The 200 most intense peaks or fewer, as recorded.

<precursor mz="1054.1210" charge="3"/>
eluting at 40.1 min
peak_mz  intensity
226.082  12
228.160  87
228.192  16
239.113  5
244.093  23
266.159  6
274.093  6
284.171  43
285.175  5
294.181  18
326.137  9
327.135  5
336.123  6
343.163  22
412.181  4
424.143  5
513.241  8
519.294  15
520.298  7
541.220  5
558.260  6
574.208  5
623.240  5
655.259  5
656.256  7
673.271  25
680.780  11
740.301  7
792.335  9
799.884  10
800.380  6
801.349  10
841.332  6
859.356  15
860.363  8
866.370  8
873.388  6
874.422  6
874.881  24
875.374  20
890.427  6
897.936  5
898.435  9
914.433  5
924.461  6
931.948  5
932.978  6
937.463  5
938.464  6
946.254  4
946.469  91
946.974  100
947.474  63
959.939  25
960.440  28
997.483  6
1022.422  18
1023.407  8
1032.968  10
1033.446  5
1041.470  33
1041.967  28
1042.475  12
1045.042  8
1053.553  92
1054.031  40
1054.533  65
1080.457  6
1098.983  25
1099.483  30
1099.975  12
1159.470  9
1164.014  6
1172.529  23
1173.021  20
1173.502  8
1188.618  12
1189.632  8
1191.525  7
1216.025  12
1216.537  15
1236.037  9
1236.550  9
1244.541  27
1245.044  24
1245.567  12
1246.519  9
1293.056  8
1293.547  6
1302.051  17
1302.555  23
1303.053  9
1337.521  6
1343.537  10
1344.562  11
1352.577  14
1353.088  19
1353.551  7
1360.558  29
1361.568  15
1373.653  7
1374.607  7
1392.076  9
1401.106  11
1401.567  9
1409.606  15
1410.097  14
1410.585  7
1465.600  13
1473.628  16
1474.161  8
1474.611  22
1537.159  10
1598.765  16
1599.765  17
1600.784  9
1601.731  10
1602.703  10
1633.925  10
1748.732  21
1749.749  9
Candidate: VNENTDGSFDYGIFQINSHYWC(cam)NDHK (99%)
Modifications: carbamidomethylation on C22
Formula: C139H190N38O46S
Calculated monoisotopic mass: 3159.3417 Da
Mass error: -0.2 ppm
Intensity explained: 46%
Observed mass: 3159.341 Da
Residues the ladder does not order: V1-E3, G12-I13, N23-D24, H25-K26
Fragment matches: 284.171 (y2); 1041.470 (y16^2); 1099.483 (y17^2+i); 1360.558 (y10); 1041.967 (y16^2+i); 960.440 (y15^2+i); 1244.541 (b21^2); 673.271 (b6); 1098.983 (y17^2); 959.939 (y15^2); 874.881 (y13^2); 1245.044 (b21^2+i); 1302.555 (y21^2+i); 244.093 (int NE); 1172.529 (y18^2); 343.163 (b3); 1748.732 (y13); 1173.021 (y18^2+i); 1353.088 (y22^2+i); 1022.422 (y7); 1302.051 (y21^2); 1473.628 (y11); 1409.606 (y23^2); 859.356 (y6); 1361.568 (y10+i); 1216.537 (y19^2+i); 1410.097 (y23^2+i); 1352.577 (y22^2); 1465.600 (y24-NH3^2); 1042.475 (y16^2+2i); 1216.025 (y19^2); 226.082 (int NE-H2O); 1401.106 (y23-NH3^2); 680.780 (y10^2); 1343.537 (y10-NH3); 801.349 (y12^2); 1032.968 (y16-NH3^2); 1159.470 (y8); 326.137 (b3-NH3); 1749.749 (y13+i); 1246.519 (y9); 1303.053 (y21^2+2i); 792.335 (y12-H2O^2); 1236.037 (b21-NH3^2); 513.241 (y4); 866.370 (y13-NH3^2); 860.363 (y6+i); 1293.056 (y21-H2O^2); 656.256 (b6-NH3); 1164.014 (y18-NH3^2); 558.260 (b5); 266.159 (y2-H2O); 841.332 (y6-H2O); 1293.547 (y21-H2O^2+i); 541.220 (b5-NH3); 655.259 (b6-H2O); 285.175 (y2+i)

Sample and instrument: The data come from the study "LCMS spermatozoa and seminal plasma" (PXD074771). Derived from Equus caballus. Paired proteomic comparison of seminal plasma and spermatozoa fractions obtained from the same ejaculates of adult stallions. The aim is to compare abundance-based functional specialization between the two semen compartments. Conditions of this sample: material: spermatozoa (semen pellet). Protease: trypsin. Instrument: Q Exactive HF; fragmentation: HCD.